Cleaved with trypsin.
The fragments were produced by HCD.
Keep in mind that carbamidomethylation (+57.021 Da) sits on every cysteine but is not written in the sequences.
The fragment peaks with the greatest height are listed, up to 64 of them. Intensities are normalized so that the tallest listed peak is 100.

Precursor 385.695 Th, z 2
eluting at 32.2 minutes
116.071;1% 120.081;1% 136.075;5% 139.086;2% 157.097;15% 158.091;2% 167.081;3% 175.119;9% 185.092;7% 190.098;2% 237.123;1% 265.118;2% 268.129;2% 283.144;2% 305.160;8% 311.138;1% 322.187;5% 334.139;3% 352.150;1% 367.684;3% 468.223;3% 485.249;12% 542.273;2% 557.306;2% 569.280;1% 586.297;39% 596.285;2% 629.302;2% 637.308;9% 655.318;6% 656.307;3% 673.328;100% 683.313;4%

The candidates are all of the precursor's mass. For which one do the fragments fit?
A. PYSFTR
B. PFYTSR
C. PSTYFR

Choice C, PSTYFR. Matched b and y ions stand at 2 for A, 2 for B and 6 for C.

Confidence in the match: 0.99
Marked peaks:
120.081 → imm F
136.075 → imm Y
157.097 → a2
158.091 → y1-NH3
167.081 → b2-H2O
175.119 → y1
185.092 → b2
237.123 → internal TY-CO
265.118 → internal TY
268.129 → b3-H2O
283.144 → internal YF-CO
305.160 → y2-NH3
311.138 → internal YF
322.187 → y2
334.139 → internal STY-H2O
352.150 → internal STY
468.223 → y3-NH3
485.249 → y3
586.297 → y4
655.318 → y5-H2O
656.307 → y5-NH3
673.328 → y5